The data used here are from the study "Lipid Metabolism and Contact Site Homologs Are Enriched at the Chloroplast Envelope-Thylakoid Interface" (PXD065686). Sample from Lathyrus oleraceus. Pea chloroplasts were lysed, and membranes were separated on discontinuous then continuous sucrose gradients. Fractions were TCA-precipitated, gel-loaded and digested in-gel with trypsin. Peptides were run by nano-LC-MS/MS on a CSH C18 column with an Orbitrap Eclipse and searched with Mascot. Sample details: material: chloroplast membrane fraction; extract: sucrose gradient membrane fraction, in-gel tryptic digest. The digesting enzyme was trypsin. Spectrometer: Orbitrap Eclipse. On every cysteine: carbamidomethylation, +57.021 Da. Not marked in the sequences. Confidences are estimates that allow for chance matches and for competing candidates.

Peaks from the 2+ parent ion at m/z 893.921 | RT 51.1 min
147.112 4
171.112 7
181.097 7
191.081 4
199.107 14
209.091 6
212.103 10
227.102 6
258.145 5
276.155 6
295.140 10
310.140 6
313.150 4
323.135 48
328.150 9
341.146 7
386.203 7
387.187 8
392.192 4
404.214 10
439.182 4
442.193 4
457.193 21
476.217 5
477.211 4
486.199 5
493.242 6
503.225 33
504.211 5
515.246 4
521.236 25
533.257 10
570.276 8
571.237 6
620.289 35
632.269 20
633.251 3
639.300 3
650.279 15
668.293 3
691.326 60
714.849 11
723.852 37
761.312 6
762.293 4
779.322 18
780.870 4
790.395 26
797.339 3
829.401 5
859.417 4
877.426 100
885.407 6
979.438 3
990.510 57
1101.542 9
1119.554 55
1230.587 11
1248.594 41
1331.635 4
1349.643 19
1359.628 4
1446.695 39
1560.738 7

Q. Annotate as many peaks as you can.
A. 147.112 -> y1 | 276.155 -> y2 | 404.214 -> y3 | 533.257 -> y4 | 620.289 -> y5 | 691.326 -> y6 | 790.395 -> y7 | 877.426 -> y8 | 990.510 -> y9 | 1119.554 -> y10 | 1248.594 -> y11 | 1349.643 -> y12 | 1446.695 -> y13 | 723.852 -> y13++ | 1560.738 -> y14 | 780.870 -> y14++ | 829.401 -> y15++ | 227.102 -> b2 | 341.146 -> b3 | 668.293 -> b6 | 797.339 -> b7 | 258.145 -> y2-H2O | 386.203 -> y3-H2O | 387.187 -> y3-NH3 | 515.246 -> y4-H2O | 859.417 -> y8-H2O | 1101.542 -> y10-H2O | 1230.587 -> y11-H2O | 1331.635 -> y12-H2O | 714.849 -> y13-H2O++ | 209.091 -> b2-H2O | 323.135 -> b3-H2O | 521.236 -> b5-H2O | 650.279 -> b6-H2O | 779.322 -> b7-H2O | 979.438 -> b9-H2O | 199.107 -> a2 | 313.150 -> a3 | 885.407 -> parent-NH3++ | 171.112 -> internal VA | 212.103 -> internal PN | 310.140 -> internal PTE-H2O | 328.150 -> internal PTE | 442.193 -> internal NPTE | 457.193 -> internal PTEE | 570.276 -> internal PTEEI

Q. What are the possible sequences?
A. EPNPTEEISVASEQEK
Probability: 99%

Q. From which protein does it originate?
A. Sec-independent protein translocase protein TATA, chloroplastic (TATA, Q9XH46, Pisum sativum), residues 110 to 125; number of other genes with the same peptide: 1.

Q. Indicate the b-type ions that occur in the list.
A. b2, b3, b6 and b7.

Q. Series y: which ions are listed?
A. y1, y2, y3, y4, y5, y6, y7, y8, y9, y10, y11, y12, y13, y14 and y15.

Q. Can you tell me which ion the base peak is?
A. The ion y8 gives the peak at m/z 877.426; it corresponds to the last 8 residues (SVASEQEK), charge 1+.